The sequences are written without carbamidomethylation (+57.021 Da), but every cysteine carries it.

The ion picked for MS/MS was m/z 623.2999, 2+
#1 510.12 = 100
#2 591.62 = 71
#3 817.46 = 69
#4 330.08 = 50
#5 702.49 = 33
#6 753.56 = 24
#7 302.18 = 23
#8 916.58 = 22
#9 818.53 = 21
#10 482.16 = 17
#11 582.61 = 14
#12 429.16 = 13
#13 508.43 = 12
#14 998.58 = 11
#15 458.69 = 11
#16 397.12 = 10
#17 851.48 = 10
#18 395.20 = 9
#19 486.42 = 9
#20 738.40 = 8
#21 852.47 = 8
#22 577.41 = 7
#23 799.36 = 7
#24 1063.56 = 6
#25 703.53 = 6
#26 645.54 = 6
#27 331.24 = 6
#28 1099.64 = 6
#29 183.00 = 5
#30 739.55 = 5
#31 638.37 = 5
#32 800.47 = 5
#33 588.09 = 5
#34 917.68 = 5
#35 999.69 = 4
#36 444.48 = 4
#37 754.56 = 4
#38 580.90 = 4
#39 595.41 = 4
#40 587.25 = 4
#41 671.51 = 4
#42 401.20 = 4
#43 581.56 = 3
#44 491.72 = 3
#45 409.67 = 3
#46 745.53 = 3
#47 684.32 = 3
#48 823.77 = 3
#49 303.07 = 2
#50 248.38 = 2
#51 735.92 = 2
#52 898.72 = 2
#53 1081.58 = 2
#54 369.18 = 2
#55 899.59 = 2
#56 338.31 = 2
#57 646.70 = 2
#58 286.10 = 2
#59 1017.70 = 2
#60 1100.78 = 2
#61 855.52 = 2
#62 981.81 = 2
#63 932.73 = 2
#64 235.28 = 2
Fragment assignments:
* 248.38 = y2+
* 395.20 = y3+
* 508.43 = y4+
* 645.54 = y5+
* 702.49 = y6+
* 817.46 = y7+
* 916.58 = y8+
* 458.69 = y8++
* 1063.56 = y9+
* 580.90 = y10++
* 183.00 = b2+
* 330.08 = b3+
* 429.16 = b4+
* 738.40 = b7+
* 851.48 = b8+
* 998.58 = b9+
* 1099.64 = b10+
* 684.32 = y6-H2O+
* 799.36 = y7-H2O+
* 1081.58 = b10-H2O+
* 302.18 = a3+
* 401.20 = a4+
* 646.70 = y5+ isotope
* 703.53 = y6+ isotope
* 818.53 = y7+ isotope
* 917.68 = y8+ isotope
* 999.69 = b9+ isotope
* 1100.78 = b10+ isotope
Assignment: (+27.99)-GPFVDGHLM(+15.99)TK
Estimated probability: 90%
PTMs: formylation on the N-terminus and oxidation on M9; Elemental formula: C55H84N14O17S; Calculated monoisotopic mass: 1244.5860 Da; Intensity explained: 51%; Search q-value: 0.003; Organism: Bacillus subtilis; Measured neutral mass: 1244.585 Da

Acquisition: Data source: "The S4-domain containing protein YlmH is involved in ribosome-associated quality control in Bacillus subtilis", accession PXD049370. Species of origin: Bacillus subtilis subsp. subtilis str. 168. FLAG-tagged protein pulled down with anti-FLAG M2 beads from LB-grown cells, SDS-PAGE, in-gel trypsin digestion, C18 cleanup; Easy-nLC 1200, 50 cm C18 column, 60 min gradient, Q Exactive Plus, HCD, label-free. Proteins were digested with trypsin. Mass spectrometer used: Q Exactive Plus. Fragments were measured at unit resolution, so match them within 0.5 m/z.